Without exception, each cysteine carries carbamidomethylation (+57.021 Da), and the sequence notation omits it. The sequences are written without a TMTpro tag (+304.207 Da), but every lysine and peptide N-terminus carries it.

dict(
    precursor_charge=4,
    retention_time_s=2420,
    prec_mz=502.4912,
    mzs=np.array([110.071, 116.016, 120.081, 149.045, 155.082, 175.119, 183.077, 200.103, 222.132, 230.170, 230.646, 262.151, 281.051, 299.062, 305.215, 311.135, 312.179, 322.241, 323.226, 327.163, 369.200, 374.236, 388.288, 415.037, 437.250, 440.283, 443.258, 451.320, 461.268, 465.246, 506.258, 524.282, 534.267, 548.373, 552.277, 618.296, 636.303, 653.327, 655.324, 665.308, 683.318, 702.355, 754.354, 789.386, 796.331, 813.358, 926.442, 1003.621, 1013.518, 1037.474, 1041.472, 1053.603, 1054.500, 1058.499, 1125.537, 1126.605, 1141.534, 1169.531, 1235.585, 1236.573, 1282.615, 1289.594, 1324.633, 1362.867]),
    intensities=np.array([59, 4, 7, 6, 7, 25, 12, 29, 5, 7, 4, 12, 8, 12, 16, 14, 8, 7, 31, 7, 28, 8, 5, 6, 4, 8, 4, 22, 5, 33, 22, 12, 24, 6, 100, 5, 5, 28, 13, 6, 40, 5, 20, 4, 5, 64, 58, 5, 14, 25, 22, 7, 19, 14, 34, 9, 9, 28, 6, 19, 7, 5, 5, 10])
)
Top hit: CSMAQAQLCFHGHR
Probability correct: 99%
Cleavages seen: 13 of 13; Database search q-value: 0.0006; Measured neutral mass: 2005.936 Da; Order not fixed by the main ion series: none
Assigned peaks:
552.277: b2
813.358: y6
110.071: H immonium
926.442: y7
683.318: b3
1125.537: y9
465.246: b1
200.103: int. AQ
369.200: y3
653.327: y5
175.119: y1
1037.474: y8-NH3
534.267: b2-H2O
506.258: y4
754.354: b4
1054.500: y8
1236.573: y10-NH3
305.215: whole tag
655.324: a3
524.282: a2
312.179: y2
120.081: F immonium
665.308: b3-H2O
1324.633: y11
796.331: y6-NH3
636.303: y5-NH3
437.250: a1

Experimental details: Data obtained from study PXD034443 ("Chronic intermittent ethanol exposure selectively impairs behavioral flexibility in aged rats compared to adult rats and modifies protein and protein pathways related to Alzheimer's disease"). This sample is of Rattus norvegicus origin. Sample conditions: material: hippocampus; time: young adult (8 weeks old at start); tmt mix: ethanol gavage and water gavage rats; fraction: 5. Digestion of the proteins employed trypsin. Run on Q Exactive HF.